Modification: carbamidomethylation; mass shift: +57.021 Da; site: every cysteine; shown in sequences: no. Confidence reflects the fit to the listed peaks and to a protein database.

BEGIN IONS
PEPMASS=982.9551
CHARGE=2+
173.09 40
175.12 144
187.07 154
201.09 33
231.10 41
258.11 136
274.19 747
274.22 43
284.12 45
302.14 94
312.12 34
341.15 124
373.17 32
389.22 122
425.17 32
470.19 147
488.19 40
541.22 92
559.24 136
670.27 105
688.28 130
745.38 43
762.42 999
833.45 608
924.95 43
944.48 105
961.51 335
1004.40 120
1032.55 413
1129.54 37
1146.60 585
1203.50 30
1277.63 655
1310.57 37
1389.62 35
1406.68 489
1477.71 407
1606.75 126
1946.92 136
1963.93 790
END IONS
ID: DAATEAEMNAQAPYIDVR
Probability correct: 99%
Lower-ranked matches: none
Modified residues: none; Calculated mass: 1963.8946 Da; Mass error: +0.6 ppm; Matched intensity: 86%; Backbone bonds with an ion: 14 of 17; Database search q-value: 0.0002; Order not fixed by the main ion series: D1-A2, P13-I15
Annotated peaks: internal AT 173.09; y1 175.12; b2 187.07; internal EA 201.09; internal TE 231.10; b3 258.11; y2 274.19; internal ATE-H2O 284.12; internal ATE 302.14; b4-H2O 341.15; internal AATE 373.17; y3 389.22; b5-H2O 470.19; b5 488.19; b6-H2O 541.22; b6 559.24; b7-H2O 670.27; b7 688.28; y6-NH3 745.38; y6 762.42; y7 833.45; y8-NH3 944.48; y8 961.51; b10 1004.40; y9 1032.55; y10 1146.60; b12 1203.50; y11 1277.63; y12 1406.68; y13 1477.71; y14 1606.75

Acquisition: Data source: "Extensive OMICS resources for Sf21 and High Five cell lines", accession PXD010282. Organisms in this study: Spodoptera frugiperda and Trichoplusia ni. Sample conditions: strain: High Five; material: cells; extract: tryptic peptides, high pH reversed-phase prefractionated; method: MaxQuant Andromeda peak list, HCD FTMS. Protease used: trypsin. Processing: isotope clusters collapsed and converted to charge 1; other peaks left as measured.